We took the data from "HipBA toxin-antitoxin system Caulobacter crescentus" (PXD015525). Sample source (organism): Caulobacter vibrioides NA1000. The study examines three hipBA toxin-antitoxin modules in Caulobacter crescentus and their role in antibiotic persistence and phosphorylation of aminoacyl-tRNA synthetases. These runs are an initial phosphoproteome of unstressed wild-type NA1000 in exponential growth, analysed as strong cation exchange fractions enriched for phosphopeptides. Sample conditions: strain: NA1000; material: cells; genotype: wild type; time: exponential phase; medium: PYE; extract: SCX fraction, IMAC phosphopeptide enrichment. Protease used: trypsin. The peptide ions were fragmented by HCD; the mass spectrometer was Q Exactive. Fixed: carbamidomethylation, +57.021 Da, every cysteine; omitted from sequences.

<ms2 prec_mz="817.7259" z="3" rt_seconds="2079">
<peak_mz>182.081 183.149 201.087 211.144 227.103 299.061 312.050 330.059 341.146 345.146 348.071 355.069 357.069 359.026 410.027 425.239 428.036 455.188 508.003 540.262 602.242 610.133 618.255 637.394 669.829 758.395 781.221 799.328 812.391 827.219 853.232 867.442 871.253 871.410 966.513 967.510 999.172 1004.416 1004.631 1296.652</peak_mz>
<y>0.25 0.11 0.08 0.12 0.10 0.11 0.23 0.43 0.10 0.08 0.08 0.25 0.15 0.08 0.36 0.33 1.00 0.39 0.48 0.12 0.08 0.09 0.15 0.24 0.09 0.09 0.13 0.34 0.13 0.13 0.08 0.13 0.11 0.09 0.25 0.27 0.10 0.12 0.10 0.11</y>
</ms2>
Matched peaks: 182.081 y1+, 341.146 internal PEN, 345.146 y2+, 425.239 b4+, 455.188 internal PENN, 618.255 internal PENNY, 637.394 b6+, 799.328 y6+, 867.442 b8+, 966.513 b9+, 967.510 b9+ isotope
Possible peptides:
  IVDPLVDDVAEEPLFPENNYY, probability 0.90
Elemental formula: C113H163N23O38; Theoretical neutral mass: 2450.1529 Da; Precursor mass error: +1.2 ppm; Bond coverage: 7 of 20; Organism: Caulobacter vibrioides